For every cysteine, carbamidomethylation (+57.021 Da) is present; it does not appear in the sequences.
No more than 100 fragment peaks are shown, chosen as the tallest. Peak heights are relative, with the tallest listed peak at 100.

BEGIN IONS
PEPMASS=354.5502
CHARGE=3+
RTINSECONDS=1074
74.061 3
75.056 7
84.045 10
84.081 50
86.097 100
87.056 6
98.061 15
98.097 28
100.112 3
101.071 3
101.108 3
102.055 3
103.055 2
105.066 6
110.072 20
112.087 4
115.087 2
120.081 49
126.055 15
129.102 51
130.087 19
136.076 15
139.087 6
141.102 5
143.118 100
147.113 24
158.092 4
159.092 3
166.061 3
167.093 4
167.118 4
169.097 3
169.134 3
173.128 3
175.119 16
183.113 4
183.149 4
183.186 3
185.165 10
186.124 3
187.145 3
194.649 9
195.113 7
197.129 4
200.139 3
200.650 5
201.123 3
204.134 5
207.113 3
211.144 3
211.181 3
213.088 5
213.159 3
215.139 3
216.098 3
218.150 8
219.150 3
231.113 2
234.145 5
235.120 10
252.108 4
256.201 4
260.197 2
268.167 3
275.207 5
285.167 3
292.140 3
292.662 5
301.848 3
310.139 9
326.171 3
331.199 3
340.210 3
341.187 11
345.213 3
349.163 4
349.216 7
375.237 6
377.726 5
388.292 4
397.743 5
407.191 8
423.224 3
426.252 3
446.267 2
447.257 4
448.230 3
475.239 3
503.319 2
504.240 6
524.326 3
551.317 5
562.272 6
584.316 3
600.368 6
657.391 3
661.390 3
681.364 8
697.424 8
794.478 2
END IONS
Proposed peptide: no reliable match

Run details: Taxonomy: Homo sapiens. Sample conditions: strain: HEK293T; material: cells; treatment: paclitaxel (mitotic arrest); time: mitosis; medium: DMEM with 10% fetal bovine serum; extract: anti-FLAG immunoprecipitation, in-gel digest. Proteins were cut into peptides with trypsin. Instrument: Q Exactive HF (fragmentation by HCD).